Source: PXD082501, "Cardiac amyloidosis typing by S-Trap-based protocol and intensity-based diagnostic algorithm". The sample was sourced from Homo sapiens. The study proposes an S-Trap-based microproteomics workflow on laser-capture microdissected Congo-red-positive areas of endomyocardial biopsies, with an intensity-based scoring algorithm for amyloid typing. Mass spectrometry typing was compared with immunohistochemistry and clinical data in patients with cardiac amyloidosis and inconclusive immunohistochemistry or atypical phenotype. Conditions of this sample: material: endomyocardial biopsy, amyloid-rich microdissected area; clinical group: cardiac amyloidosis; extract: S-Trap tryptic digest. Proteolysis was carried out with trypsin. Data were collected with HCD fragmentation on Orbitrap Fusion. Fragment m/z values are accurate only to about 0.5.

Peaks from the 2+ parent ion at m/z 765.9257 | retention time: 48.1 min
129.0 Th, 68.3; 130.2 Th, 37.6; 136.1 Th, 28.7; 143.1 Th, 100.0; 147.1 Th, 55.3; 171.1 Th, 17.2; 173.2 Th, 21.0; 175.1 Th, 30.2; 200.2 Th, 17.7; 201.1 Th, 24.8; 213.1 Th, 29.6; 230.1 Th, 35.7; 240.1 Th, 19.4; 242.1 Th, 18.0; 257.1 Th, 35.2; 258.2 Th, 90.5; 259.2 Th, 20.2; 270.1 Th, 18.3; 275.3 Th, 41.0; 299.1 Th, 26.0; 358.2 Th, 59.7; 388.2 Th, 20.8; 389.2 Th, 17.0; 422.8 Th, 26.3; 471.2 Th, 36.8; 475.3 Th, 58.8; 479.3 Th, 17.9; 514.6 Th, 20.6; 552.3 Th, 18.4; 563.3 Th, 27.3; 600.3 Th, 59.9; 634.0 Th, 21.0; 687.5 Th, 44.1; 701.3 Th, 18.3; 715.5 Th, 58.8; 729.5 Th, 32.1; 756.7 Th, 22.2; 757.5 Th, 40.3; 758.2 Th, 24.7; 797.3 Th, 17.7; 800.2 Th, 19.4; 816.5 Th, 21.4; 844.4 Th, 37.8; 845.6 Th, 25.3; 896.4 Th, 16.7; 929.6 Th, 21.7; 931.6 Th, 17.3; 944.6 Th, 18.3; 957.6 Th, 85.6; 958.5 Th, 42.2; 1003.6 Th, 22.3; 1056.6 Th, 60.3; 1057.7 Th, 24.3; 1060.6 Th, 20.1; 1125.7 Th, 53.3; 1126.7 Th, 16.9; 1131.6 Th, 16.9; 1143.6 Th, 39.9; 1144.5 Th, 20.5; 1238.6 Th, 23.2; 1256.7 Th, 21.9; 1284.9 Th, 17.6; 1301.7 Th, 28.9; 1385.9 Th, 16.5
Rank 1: SK(me)QLEDELVSLQK
Confidence in the match: 90%
Lower-ranked matches: n/a
Molecular formula: C66H115N17O24; Error: +4.4 ppm; Bond coverage: 11 of 12; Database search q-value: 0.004; Protein match: Tropomyosin alpha-1 chain (TPM1, P09493); Order not fixed by the main ion series: S1-K2
Fragment assignments: y1-H2O = 129.0, y1 = 147.1, b2-NH3 = 213.1, b2 = 230.1, y2-H2O = 257.1, y2-NH3 = 258.2, y2 = 275.3, b3 = 358.2, y3 = 388.2, b7++ = 422.8, b4 = 471.2, y4 = 475.3, b8++ = 479.3, b5 = 600.3, y6 = 687.5, b6 = 715.5, y7 = 816.5, b7 = 844.4, b7 isotope = 845.6, y8 = 931.6, b8 = 957.6, b8 isotope = 958.5, b9 = 1056.6, b9 isotope = 1057.7, y9 = 1060.6, b10 = 1143.6, b10 isotope = 1144.5, b11-H2O = 1238.6, b11 = 1256.7, y11 = 1301.7